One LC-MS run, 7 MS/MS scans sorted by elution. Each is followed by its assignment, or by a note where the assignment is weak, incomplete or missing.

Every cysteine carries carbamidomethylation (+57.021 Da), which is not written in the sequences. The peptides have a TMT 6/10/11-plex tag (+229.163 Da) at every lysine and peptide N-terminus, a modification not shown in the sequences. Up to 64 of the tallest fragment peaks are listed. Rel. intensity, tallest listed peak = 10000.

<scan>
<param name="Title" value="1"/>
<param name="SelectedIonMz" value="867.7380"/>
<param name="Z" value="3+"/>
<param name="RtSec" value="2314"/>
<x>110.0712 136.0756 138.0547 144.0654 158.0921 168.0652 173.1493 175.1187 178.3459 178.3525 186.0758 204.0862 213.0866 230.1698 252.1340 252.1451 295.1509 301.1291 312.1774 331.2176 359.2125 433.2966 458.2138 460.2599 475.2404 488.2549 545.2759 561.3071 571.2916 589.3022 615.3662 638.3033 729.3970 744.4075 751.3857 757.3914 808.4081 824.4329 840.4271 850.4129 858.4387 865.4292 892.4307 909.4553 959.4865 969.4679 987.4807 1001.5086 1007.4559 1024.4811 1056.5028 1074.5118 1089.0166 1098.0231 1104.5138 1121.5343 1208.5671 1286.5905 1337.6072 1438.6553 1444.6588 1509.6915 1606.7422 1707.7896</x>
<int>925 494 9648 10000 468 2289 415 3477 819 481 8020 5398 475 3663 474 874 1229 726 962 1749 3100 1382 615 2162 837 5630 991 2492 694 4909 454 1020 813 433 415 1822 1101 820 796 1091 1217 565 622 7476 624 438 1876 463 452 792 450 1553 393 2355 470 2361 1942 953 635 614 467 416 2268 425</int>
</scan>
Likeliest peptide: EETPATESPDTGLYYHR with O-linked sugar of composition HexNAc2 (+406.159 Da) (unlocalised) (high)
Fragment ions:
immonium H 110.0712
immonium Y 136.0756
oxonium HexNAc fragment 138.0547
oxonium HexNAc fragment 144.0654
y1-NH3+ 158.0921
oxonium HexNAc-2H2O 168.0652
y1+ 175.1187
oxonium HexNAc-H2O 186.0758
oxonium HexNAc 204.0862
internal-PD 213.0866
cleaved tag 230.1698
y2-NH3+ 295.1509
internal-YH 301.1291
y2+ 312.1774
a1+ 331.2176
b1+ 359.2125
y3-NH3+ 458.2138
a2+ 460.2599
y3+ 475.2404
b2+ 488.2549
a3+ 561.3071
b3-H2O+ 571.2916
b3+ 589.3022
y4+ 638.3033
a5+ 729.3970
y5+ 751.3857
b5+ 757.3914
y6+ 808.4081
b6-H2O+ 840.4271
b6+ 858.4387
y7-NH3+ 892.4307
y7+ 909.4553
a7+ 959.4865
b7-H2O+ 969.4679
b7+ 987.4807
y8-NH3+ 1007.4559
y8+ 1024.4811
b8-H2O+ 1056.5028
b8+ 1074.5118
Y0++ 1098.0231
y9-NH3+ 1104.5138
y9+ 1121.5343
y10+ 1208.5671
b10+ 1286.5905
y11+ 1337.6072
y12+ 1438.6553
b12+ 1444.6588
y13+ 1509.6915
y14+ 1606.7422
y15+ 1707.7896

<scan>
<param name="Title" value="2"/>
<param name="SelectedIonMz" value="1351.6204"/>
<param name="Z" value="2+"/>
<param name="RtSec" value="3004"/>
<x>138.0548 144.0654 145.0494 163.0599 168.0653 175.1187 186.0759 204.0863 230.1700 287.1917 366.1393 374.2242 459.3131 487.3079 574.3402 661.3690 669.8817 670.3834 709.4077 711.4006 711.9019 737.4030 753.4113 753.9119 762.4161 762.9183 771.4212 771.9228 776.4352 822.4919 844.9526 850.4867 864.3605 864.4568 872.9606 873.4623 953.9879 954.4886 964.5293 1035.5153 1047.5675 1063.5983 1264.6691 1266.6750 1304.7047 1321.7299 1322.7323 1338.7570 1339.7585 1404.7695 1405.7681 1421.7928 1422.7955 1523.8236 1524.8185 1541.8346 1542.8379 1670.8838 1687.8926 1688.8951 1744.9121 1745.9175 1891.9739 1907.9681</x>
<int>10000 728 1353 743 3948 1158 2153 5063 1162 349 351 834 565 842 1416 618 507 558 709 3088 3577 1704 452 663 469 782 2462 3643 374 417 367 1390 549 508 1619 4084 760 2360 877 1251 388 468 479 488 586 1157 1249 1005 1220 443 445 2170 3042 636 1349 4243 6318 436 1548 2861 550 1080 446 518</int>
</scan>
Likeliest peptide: GSLSYLN[Glycan:HexNAc2Hex5Fuc1]VTR isolated at M+1 (high)
Fragment ions:
oxonium HexNAc fragment 138.0548
oxonium HexNAc fragment 144.0654
oxonium HexNAc-2H2O 168.0653
y1+ 175.1187
oxonium HexNAc-H2O 186.0759
oxonium HexNAc 204.0863
cleaved tag 230.1700
b1+ 287.1917
oxonium HexHexNAc 366.1393
b2+ 374.2242
a3+ 459.3131
b3+ 487.3079
b4+ 574.3402
Y0++ 669.8817
Y0++ M+1 670.3834
a5+ 709.4077
b5+ 737.4030
Y1++ 771.4212
Y1++ M+1 771.9228
a6+ 822.4919
b6+ 850.4867
Y2++ 872.9606
Y2++ M+1 873.4623
Y3++ 953.9879
Y3++ M+1 954.4886
b7+ 964.5293
b8+ 1063.5983
Y0+ 1338.7570
Y0+ M+1 1339.7585
Y1+ 1541.8346
Y1+ M+1 1542.8379
Y1+Fuc+ 1687.8926
Y1+Fuc+ M+1 1688.8951
Y2+ 1744.9121
Y2+ M+1 1745.9175

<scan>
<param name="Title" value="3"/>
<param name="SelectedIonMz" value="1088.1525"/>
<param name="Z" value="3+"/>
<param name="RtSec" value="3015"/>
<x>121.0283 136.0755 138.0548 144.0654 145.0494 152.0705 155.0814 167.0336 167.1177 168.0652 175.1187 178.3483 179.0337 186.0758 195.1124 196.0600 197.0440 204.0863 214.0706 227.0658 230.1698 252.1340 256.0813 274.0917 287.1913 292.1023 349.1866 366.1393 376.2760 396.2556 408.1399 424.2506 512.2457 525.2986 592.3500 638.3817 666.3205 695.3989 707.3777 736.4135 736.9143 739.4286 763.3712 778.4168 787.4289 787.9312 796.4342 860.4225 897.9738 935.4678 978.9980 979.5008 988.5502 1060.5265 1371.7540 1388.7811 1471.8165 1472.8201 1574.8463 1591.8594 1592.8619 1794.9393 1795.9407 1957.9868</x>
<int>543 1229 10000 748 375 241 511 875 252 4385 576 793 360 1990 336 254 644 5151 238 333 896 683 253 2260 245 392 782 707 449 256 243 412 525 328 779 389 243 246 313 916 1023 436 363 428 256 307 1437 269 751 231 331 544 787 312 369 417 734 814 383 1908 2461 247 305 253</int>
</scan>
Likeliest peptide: GHTLTLN[Glycan:HexNAc3Hex6NeuAc1]FTR isolated at M+1 (high)
Fragment ions:
oxonium HexNAc fragment 138.0548
oxonium HexNAc fragment 144.0654
oxonium HexNAc-2H2O 168.0652
y1+ 175.1187
oxonium HexNAc-H2O 186.0758
oxonium HexNAc 204.0863
cleaved tag 230.1698
oxonium NeuAc-H2O 274.0917
b1+ 287.1913
oxonium NeuAc 292.1023
oxonium HexHexNAc 366.1393
a2+ 396.2556
b2+ 424.2506
b3+ 525.2986
b4+ 638.3817
b5+ 739.4286
Y1++ 796.4342
Y2++ 897.9738
Y3++ 978.9980
Y3++ M+1 979.5008
Y0+ 1388.7811
Y1+ 1591.8594
Y1+ M+1 1592.8619
Y2+ 1794.9393
Y2+ M+1 1795.9407

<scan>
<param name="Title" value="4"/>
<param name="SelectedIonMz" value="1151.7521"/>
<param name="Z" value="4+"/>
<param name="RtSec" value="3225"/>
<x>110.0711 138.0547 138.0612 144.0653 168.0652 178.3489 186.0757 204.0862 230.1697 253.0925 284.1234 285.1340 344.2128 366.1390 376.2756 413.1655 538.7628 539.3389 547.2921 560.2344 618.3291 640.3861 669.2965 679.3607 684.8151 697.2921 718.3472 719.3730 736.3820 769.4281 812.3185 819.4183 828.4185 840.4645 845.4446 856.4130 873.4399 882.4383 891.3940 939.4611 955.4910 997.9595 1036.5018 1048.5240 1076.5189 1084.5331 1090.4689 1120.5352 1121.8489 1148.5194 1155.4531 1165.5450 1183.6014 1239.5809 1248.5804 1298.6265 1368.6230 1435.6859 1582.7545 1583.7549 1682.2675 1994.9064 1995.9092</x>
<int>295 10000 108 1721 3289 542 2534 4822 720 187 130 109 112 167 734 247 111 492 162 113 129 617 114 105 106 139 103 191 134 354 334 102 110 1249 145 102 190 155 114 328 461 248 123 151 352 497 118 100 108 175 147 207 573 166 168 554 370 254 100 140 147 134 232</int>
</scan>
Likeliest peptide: no reliable match

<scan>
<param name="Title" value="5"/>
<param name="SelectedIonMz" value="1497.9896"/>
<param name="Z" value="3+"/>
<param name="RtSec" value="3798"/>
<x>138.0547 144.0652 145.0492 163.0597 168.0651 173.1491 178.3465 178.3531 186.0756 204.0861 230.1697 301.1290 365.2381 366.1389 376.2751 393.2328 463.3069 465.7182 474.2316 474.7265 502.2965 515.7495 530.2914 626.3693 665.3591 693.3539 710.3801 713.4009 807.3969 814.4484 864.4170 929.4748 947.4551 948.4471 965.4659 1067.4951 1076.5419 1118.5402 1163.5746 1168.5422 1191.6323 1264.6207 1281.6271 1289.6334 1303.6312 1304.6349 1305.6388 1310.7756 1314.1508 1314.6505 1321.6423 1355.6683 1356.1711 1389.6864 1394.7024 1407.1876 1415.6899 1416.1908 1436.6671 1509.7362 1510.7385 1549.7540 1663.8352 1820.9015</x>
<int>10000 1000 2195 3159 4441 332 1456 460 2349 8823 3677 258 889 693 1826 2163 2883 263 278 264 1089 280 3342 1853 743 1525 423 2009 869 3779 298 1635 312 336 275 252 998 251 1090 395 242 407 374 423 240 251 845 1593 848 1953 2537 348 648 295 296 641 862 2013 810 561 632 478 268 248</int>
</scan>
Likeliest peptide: YHYN[Glycan:HexNAc2Hex9]GTLLDGTSFDTSYSK (high)
Fragment ions:
oxonium HexNAc fragment 138.0547
oxonium HexNAc fragment 144.0652
oxonium HexNAc-2H2O 168.0651
oxonium HexNAc-H2O 186.0756
oxonium HexNAc 204.0861
cleaved tag 230.1697
internal-HY 301.1290
a1+ 365.2381
oxonium HexHexNAc 366.1389
y1+ 376.2751
b1+ 393.2328
y2+ 463.3069
b6-H2O++ 474.2316
b6-NH3++ 474.7265
a2+ 502.2965
b2+ 530.2914
y3+ 626.3693
a3+ 665.3591
b3+ 693.3539
y4+ 713.4009
b4+ 807.3969
y5+ 814.4484
b5+ 864.4170
y6+ 929.4748
b6-H2O+ 947.4551
b6-NH3+ 948.4471
b6+ 965.4659
y7+ 1076.5419
y8+ 1163.5746
b8+ 1191.6323
y9+ 1264.6207
b9-NH3+ 1289.6334
y10-H2O+ 1303.6312
y10-H2O+ M+1 1304.6349
Y0++ 1314.1508
Y0++ M+1 1314.6505
y10+ 1321.6423
Y1++ 1415.6899
Y1++ M+1 1416.1908
y11+ 1436.6671
y12+ 1549.7540
y15+ 1820.9015

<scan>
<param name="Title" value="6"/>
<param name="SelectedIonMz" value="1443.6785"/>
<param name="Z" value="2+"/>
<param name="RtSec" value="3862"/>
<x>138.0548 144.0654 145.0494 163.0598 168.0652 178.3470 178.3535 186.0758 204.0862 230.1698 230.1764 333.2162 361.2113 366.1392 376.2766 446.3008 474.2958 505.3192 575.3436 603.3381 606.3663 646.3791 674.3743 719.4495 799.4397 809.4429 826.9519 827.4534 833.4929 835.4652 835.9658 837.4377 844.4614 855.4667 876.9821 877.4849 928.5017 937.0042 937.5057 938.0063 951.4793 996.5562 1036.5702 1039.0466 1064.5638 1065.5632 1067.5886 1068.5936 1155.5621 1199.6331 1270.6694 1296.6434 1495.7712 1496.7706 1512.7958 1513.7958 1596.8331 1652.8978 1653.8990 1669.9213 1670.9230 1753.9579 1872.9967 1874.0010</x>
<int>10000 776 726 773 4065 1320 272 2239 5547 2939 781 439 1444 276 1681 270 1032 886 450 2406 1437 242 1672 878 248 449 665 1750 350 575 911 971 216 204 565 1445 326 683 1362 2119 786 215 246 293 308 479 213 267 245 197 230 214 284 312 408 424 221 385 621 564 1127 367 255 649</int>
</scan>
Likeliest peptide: MLEAYN[Glycan:HexNAc2Hex5]LTEK (high)
Fragment ions:
oxonium HexNAc fragment 138.0548
oxonium HexNAc fragment 144.0654
oxonium HexNAc-2H2O 168.0652
oxonium HexNAc-H2O 186.0758
oxonium HexNAc 204.0862
cleaved tag 230.1698
a1+ 333.2162
b1+ 361.2113
oxonium HexHexNAc 366.1392
y1+ 376.2766
a2+ 446.3008
b2+ 474.2958
y2+ 505.3192
a3+ 575.3436
b3+ 603.3381
y3+ 606.3663
a4+ 646.3791
b4+ 674.3743
y4+ 719.4495
a5+ 809.4429
y5+ 833.4929
Y0++ 835.4652
Y0++ M+1 835.9658
b5+ 837.4377
Y1++ 937.0042
Y1++ M+1 937.5057
Y1++ M+2 938.0063
b6+ 951.4793
y6+ 996.5562
a7+ 1036.5702
b7+ 1064.5638
y7+ 1067.5886
y7+ M+1 1068.5936
Y0+ 1669.9213
Y0+ M+1 1670.9230
Y1+ 1872.9967

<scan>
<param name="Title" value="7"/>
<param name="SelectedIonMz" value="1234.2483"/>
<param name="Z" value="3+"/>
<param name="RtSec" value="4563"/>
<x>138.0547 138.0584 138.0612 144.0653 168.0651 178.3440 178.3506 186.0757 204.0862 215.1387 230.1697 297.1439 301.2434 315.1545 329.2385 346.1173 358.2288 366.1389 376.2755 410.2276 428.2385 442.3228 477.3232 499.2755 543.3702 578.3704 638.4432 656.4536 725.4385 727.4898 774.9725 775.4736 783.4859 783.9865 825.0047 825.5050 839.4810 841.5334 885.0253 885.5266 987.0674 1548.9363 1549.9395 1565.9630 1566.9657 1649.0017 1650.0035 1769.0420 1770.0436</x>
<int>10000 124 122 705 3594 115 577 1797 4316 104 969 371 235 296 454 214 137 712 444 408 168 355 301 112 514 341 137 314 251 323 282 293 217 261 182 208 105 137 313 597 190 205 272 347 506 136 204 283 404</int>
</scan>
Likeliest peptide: VLTLANFTTK with an N-glycan of about 2134 Da, composition not settled, taking the precursor as the M+1 isotope peak (high)
Fragment ions:
oxonium HexNAc fragment 138.0547
oxonium HexNAc fragment 144.0653
oxonium HexNAc-2H2O 168.0651
oxonium HexNAc-H2O 186.0757
oxonium HexNAc 204.0862
internal-LT 215.1387
cleaved tag 230.1697
a1+ 301.2434
b1+ 329.2385
oxonium HexHexNAc 366.1389
y1+ 376.2755
b2+ 442.3228
y2+ 477.3232
b3+ 543.3702
y3+ 578.3704
b4-H2O+ 638.4432
b4+ 656.4536
y4+ 725.4385
b5+ 727.4898
Y0++ 783.4859
Y0++ M+1 783.9865
y5+ 839.4810
b6+ 841.5334
Y1++ 885.0253
Y1++ M+1 885.5266
Y0+ 1565.9630
Y0+ M+1 1566.9657
Y1+ 1769.0420
Y1+ M+1 1770.0436

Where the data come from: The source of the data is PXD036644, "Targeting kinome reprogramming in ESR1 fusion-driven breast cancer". Species listed for the study: Homo sapiens and Mus musculus. The study profiles proteome, phosphoproteome and enriched kinome of estrogen receptor-positive breast cancer patient-derived xenograft tumors, including ESR1 fusion-driven models, to find kinase reprogramming that could be targeted. Tumors were compared in multiplexed TMT experiments with deep fractionation and by targeted kinobead assays. The proteins had been digested by trypsin. How were the spectra acquired? On LTQ Orbitrap, using HCD.